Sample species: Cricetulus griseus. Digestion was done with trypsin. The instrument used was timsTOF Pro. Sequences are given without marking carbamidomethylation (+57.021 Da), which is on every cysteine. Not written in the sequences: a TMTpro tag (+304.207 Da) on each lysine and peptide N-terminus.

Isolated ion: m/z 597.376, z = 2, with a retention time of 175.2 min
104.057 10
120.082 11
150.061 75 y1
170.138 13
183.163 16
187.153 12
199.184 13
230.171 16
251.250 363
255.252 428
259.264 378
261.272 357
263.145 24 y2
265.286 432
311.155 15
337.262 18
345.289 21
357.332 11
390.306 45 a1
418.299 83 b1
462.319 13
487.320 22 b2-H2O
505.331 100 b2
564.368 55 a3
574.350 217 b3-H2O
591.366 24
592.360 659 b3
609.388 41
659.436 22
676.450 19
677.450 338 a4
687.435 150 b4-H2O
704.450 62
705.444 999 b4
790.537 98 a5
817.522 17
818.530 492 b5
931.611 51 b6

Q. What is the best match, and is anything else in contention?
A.
- LSSLIILM: 0.99

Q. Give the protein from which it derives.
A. Serpin H1 (Serpinh1, Q9Z1W7), residues 263 to 270 (other genes whose proteins hold it: 2).

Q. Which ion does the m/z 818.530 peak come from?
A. At m/z 818.530 the ion is b5, which denotes the first 5 residues (LSSLI), charge 1+.

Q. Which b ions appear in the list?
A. b1, b2, b3, b4, b5 and b6.